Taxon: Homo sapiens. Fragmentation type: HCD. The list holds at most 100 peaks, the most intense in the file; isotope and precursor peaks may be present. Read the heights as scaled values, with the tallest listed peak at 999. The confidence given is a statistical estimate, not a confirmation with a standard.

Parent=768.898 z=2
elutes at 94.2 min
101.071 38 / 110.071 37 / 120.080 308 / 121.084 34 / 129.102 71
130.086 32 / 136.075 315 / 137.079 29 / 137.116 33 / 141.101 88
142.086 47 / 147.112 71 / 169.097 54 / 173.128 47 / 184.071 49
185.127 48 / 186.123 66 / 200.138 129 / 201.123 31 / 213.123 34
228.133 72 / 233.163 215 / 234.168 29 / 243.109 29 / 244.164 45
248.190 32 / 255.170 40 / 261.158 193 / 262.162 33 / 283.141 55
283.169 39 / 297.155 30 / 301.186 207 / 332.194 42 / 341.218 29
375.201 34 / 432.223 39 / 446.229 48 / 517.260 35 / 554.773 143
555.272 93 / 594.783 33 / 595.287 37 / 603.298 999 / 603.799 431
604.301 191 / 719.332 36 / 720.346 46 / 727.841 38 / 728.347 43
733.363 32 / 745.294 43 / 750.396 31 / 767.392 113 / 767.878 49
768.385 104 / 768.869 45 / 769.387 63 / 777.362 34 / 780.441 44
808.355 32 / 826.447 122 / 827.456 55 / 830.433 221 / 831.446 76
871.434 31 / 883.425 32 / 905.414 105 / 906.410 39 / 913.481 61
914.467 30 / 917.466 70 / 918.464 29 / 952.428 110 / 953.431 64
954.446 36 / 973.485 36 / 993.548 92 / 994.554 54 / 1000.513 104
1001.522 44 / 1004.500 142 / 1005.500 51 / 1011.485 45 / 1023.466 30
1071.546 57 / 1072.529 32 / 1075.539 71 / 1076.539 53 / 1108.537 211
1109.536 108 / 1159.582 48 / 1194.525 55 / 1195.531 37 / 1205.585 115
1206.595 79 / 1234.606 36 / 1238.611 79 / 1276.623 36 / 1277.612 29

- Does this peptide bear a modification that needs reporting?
  No, none.

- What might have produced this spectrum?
  FLAPPGAYYQQPGK - 90%

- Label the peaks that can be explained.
  imm Q at 101.071, imm F at 120.080, imm F 13C at 121.084, y1-H2O at 129.102, y1-NH3 at 130.086, imm Y at 136.075, imm Y 13C at 137.079, internal AP-CO at 141.101, y1 at 147.112, internal AP at 169.097, internal LA at 185.127, y2-H2O at 186.123, a2 at 233.163, a2 13C at 234.168, b2 at 261.158, b2 13C at 262.162, y3 at 301.186, b3 at 332.194, y10^2 at 554.773, y10^2 13C at 555.272, y11-NH3^2 at 594.783, y11-NH3^2 13C at 595.287, y11^2 at 603.298, y11^2 13C at 603.799, y11^2 13C2 at 604.301, y7 at 883.425, y9 at 1011.485, b10 at 1108.537, b10 13C at 1109.536, y11 at 1205.585, y11 13C at 1206.595, y12 at 1276.623

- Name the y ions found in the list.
  y1, y3, y7, y9, y10, y11 and y12.

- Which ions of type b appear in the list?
  b2, b3 and b10.